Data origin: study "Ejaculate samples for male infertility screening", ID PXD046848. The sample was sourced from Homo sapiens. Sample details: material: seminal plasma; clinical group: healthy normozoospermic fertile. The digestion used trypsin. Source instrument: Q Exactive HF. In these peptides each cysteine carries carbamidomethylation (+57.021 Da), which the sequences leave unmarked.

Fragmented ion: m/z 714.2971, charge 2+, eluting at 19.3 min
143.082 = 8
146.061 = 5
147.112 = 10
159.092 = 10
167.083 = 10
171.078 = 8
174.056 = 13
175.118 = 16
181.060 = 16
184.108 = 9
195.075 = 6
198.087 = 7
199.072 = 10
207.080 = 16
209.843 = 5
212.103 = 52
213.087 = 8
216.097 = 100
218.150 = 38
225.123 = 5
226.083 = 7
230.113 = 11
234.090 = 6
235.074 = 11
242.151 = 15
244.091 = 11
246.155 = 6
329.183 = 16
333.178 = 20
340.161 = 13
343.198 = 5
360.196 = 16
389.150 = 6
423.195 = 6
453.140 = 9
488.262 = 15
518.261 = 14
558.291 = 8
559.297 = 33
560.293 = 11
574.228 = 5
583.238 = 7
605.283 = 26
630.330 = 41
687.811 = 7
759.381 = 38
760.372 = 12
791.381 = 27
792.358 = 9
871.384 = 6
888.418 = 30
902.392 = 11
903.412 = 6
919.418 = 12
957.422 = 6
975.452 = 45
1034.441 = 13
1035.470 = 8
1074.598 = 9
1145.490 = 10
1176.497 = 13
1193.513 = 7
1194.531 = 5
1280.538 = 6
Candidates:
1) M[Oxidation]SW[Dioxidation]SEEAAQNAR | 0.90
Precursor error: +0.9 ppm; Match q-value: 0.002; Protein: Cysteine-rich secretory protein 1 (CRISP1, P54107); Protein positions: 65-76; Protein's organism: Homo sapiens; Precursor neutral mass: 1426.580 Da; Order not fixed by the main ion series: none
Matched peaks:
975.45  y9
630.33  y6
759.38  y7
559.30  y5
888.42  y8
175.12  y1
360.20  y3
207.08  a2
488.26  y4
1176.50  y10-NH3
235.07  b2
159.09  immonium W
453.14  b3
171.08  b2-CH4SO
1193.51  y10
871.38  y8-NH3
1280.54  y11
246.16  y2
957.42  y9-H2O